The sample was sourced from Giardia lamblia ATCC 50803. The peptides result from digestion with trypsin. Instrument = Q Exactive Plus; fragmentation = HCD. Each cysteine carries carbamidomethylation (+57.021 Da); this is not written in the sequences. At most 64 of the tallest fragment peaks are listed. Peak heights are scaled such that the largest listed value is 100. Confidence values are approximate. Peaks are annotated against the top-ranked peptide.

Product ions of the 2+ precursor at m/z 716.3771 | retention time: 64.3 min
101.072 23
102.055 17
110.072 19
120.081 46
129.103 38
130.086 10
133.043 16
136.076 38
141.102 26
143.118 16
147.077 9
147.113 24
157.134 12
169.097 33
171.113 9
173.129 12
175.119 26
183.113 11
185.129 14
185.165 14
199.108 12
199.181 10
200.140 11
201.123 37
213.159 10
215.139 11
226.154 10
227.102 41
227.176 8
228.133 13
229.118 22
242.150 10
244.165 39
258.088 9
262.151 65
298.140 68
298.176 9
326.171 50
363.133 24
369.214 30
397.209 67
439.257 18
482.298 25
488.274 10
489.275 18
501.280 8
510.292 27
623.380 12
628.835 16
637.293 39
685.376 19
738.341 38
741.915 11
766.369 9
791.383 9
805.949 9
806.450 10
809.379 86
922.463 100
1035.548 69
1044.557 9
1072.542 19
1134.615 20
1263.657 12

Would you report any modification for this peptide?
The answer is no.

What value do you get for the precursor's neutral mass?
Neutral mass: 1430.740 Da; formula: (m/z − 1.00728) × 2.

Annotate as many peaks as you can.
175.119 -> y1; 262.151 -> y2; 637.293 -> y5; 738.341 -> y6; 809.379 -> y7; 922.463 -> y8; 1035.548 -> y9; 1134.615 -> y10; 1263.657 -> y11; 169.097 -> b2; 298.140 -> b3; 397.209 -> b4; 510.292 -> b5; 623.380 -> b6; 141.102 -> a2; 369.214 -> a4; 482.298 -> a5; 157.134 -> int. LA-CO; 171.113 -> int. TP-CO; 185.129 -> int. LA; 185.165 -> int. VI-CO; 199.108 -> int. TP; 199.181 -> int. IL-CO; 201.123 -> int. EV-CO; 213.159 -> int. VI; 227.102 -> int. PE; 227.176 -> int. IL; 229.118 -> int. EV; 326.171 -> int. PEV; 439.257 -> int. PEVI; 102.055 -> immonium E; 136.076 -> immonium Y

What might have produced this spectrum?
APEVILATPYDSR
Confidence: almost certain, 99%
Next best: -

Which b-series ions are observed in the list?
b2, b3, b4, b5 and b6.